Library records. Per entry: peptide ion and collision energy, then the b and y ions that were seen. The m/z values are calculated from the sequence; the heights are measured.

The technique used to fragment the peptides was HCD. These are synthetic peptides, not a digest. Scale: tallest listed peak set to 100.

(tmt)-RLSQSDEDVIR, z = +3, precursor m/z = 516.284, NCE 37
-----
175.1190 (38%) [y1]
193.6393 (6%) [b1^2]
194.1394 (1%) [y3^2]
250.1813 (1%) [b2^2]
288.2030 (6%) [y2]
293.6974 (3%) [b3^2]
357.7266 (3%) [b4^2]
386.2713 (1%) [b1]
387.2714 (30%) [y3]
401.2426 (2%) [b5^2]
458.7561 (32%) [b6^2]
502.2984 (14%) [y4]
523.2774 (8%) [b7^2]
580.7909 (100%) [b8^2]
581.2910 (58%) [y10^2]
586.3874 (4%) [b3]
630.3251 (15%) [b9^2]
631.3409 (18%) [y5]
686.8671 (4%) [b10^2]
746.3679 (8%) [y6]
833.4000 (10%) [y7]
961.4585 (1%) [y8]
1048.4906 (2%) [y9]
1160.5745 (5%) [b8]
1161.5746 (4%) [y10]
1259.6429 (1%) [b9]
-----

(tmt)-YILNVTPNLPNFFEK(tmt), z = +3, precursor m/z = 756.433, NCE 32
-----
326.6970 (1%) [y3^2]
376.2757 (24%) [y1]
393.2336 (6%) [b1]
505.3183 (32%) [y2]
505.7791 (32%) [y6^2]
506.3176 (14%) [b2]
562.3211 (6%) [y7^2]
619.4017 (15%) [b3]
652.3867 (38%) [y3]
667.8690 (11%) [y9^2]
718.3928 (1%) [y10^2]
733.4446 (45%) [b4]
799.4551 (22%) [y4]
832.5130 (41%) [b5]
913.4981 (15%) [y5]
933.5607 (87%) [b6]
1010.5508 (100%) [y6]
1123.6349 (4%) [y7]
1144.6564 (18%) [b8]
1237.6779 (2%) [y8]
1257.7405 (16%) [b9]
1334.7306 (14%) [y9]
-----

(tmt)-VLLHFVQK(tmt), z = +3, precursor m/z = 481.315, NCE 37
-----
329.2386 (12%) [b1]
346.7365 (38%) [b4^2]
376.2757 (25%) [y1]
420.2707 (5%) [b5^2]
442.3227 (41%) [b2]
444.2687 (1%) [y5^2]
504.3343 (45%) [y2]
555.4067 (100%) [b3]
603.4027 (32%) [y3]
692.4656 (15%) [b4]
750.4711 (15%) [y4]
839.5341 (2%) [b5]
887.5300 (1%) [y5]
-----

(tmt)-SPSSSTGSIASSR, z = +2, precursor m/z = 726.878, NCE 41
-----
175.1190 (48%) [y1]
262.1510 (12%) [y2]
317.2022 (100%) [b1]
349.1830 (10%) [y3]
420.2201 (16%) [y4]
501.2870 (9%) [b3]
533.3042 (8%) [y5]
588.3190 (14%) [b4]
620.3362 (4%) [y6]
675.3511 (12%) [b5]
677.3577 (14%) [y7]
776.3987 (10%) [b6]
778.4053 (11%) [y8]
833.4202 (17%) [b7]
865.4374 (16%) [y9]
920.4523 (56%) [b8]
952.4694 (17%) [y10]
1033.5364 (11%) [b9]
1039.5015 (23%) [y11]
1104.5735 (9%) [b10]
1136.5542 (97%) [y12]
1191.6055 (3%) [b11]
-----

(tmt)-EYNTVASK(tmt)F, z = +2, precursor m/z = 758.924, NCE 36
-----
359.2128 (99%) [b1]
522.2761 (37%) [b2]
523.3442 (33%) [y2]
610.3762 (65%) [y3]
636.3190 (65%) [b3]
676.3847 (27%) [b8^2]
681.4133 (100%) [y4]
737.3668 (96%) [b4]
780.4817 (39%) [y5]
836.4351 (83%) [b5]
881.5294 (36%) [y6]
907.4723 (75%) [b6]
994.5043 (28%) [b7]
995.5723 (34%) [y7]
1158.6356 (48%) [y8]
-----

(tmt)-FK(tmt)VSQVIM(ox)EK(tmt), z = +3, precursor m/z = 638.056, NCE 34
-----
367.7519 (15%) [b2^2]
376.2757 (30%) [y1]
377.2386 (8%) [b1]
417.2861 (16%) [b3^2]
460.8021 (29%) [b4^2]
505.3183 (26%) [y2]
524.8314 (100%) [b5^2]
574.3656 (67%) [b6^2]
630.9077 (25%) [b7^2]
652.3537 (9%) [y3]
704.4254 (2%) [b8^2]
734.4965 (7%) [b2]
765.4378 (7%) [y4]
768.4652 (2%) [y9^2]
768.9467 (2%) [b9^2]
833.5649 (5%) [b3]
864.5062 (4%) [y5]
920.5970 (6%) [b4]
1048.6555 (16%) [b5]
1079.5968 (2%) [y7]
1147.7240 (10%) [b6]
1260.8080 (6%) [b7]
1535.9231 (7%) [y9]
1536.8860 (6%) [b9]
-----

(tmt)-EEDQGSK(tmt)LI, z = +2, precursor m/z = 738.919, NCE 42
-----
359.2128 (44%) [b1]
488.2554 (28%) [b2]
602.4438 (12%) [y3]
603.2823 (100%) [b3]
616.8298 (23%) [b7^2]
673.3718 (6%) [b8^2]
689.4759 (9%) [y4]
731.3409 (24%) [b4]
746.4974 (17%) [y5]
788.3624 (18%) [b5]
875.3944 (15%) [b6]
989.5829 (6%) [y7]
1118.6255 (8%) [y8]
-----

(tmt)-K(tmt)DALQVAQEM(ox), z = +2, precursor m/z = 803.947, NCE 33
-----
166.0532 (22%) [y1]
295.0958 (16%) [y2]
423.1544 (6%) [y3]
494.1915 (5%) [y4]
507.8210 (100%) [b5^2]
557.3552 (58%) [b6^2]
587.4281 (6%) [b1]
592.8738 (50%) [b7^2]
656.9031 (32%) [b8^2]
702.4550 (12%) [b2]
721.4244 (17%) [b9^2]
773.4922 (6%) [b3]
886.5762 (8%) [b4]
1014.6348 (18%) [b5]
1113.7032 (11%) [b6]
1184.7404 (8%) [b7]
1312.7990 (2%) [b8]
-----

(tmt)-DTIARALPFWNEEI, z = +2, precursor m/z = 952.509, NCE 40
-----
132.1019 (17%) [y1]
345.1971 (96%) [b1]
390.1871 (8%) [y3]
446.2448 (49%) [b2]
485.7978 (35%) [b7^2]
534.3242 (43%) [b8^2]
559.3289 (58%) [b3]
607.8584 (56%) [b9^2]
630.3660 (31%) [b4]
700.8980 (54%) [b10^2]
757.9195 (100%) [b11^2]
786.4671 (39%) [b5]
822.4408 (38%) [b12^2]
857.5042 (28%) [b6]
886.9621 (19%) [b13^2]
934.4305 (11%) [y7]
970.5883 (31%) [b7]
1214.7095 (21%) [b9]
1559.8217 (15%) [y13]
-----

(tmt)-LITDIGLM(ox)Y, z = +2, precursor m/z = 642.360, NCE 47
-----
182.0812 (2%) [y1]
329.1166 (4%) [y2]
343.2543 (31%) [b1]
456.3383 (18%) [b2]
557.3860 (9%) [b3]
672.4130 (100%) [b4]
785.4970 (11%) [b5]
842.5185 (29%) [b6]
-----

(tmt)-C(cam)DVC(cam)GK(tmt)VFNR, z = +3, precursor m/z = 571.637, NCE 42
-----
175.1190 (69%) [y1]
289.1619 (11%) [y2]
390.2009 (23%) [b1]
436.2303 (13%) [y3]
446.7820 (2%) [y5^2]
475.2927 (8%) [y6^2]
505.2278 (100%) [b2]
535.2987 (10%) [y4]
555.3080 (10%) [y7^2]
589.8068 (69%) [b6^2]
604.2962 (25%) [b3]
604.8422 (43%) [y8^2]
639.3409 (20%) [b7^2]
662.3557 (10%) [y9^2]
712.8752 (6%) [b8^2]
764.3268 (8%) [b4]
769.8966 (24%) [b9^2]
821.3483 (5%) [b5]
949.5781 (2%) [y6]
1109.6088 (6%) [y7]
1208.6771 (2%) [y8]
1323.7041 (3%) [y9]
-----